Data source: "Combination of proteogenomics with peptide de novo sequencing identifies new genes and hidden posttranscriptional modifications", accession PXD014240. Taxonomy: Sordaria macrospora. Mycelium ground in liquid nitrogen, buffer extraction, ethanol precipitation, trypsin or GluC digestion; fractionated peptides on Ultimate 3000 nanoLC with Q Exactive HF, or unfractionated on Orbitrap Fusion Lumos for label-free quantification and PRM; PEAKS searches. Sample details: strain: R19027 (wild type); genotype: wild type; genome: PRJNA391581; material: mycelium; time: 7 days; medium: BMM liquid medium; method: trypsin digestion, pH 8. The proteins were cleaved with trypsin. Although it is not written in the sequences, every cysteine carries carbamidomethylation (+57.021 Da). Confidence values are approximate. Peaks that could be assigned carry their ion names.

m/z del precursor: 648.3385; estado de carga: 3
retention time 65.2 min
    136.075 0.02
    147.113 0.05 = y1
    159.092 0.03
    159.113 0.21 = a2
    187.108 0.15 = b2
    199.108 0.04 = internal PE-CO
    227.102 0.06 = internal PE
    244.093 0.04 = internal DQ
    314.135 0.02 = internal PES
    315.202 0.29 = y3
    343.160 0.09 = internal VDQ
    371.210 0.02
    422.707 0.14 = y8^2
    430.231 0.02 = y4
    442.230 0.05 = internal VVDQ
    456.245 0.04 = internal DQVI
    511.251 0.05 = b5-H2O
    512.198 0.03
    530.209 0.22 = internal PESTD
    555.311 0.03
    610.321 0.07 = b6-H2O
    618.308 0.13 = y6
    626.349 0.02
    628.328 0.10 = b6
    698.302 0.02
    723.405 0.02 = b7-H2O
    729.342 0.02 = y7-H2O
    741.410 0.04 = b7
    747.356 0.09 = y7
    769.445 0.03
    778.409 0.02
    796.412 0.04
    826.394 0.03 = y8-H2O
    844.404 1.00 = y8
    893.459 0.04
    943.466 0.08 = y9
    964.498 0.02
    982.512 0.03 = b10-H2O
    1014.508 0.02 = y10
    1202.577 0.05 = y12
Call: SVVDQVISTAVPESTDPAK, probability 99%
Modified residues: none; Monoisotopic mass: 1941.9895 Da; Explained intensity: 91%; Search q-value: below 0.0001; Measured neutral mass: 1941.994 Da; Residues the ladder does not order: S1-V2, V3-V6, S8-T9, S14-T15, P17-A18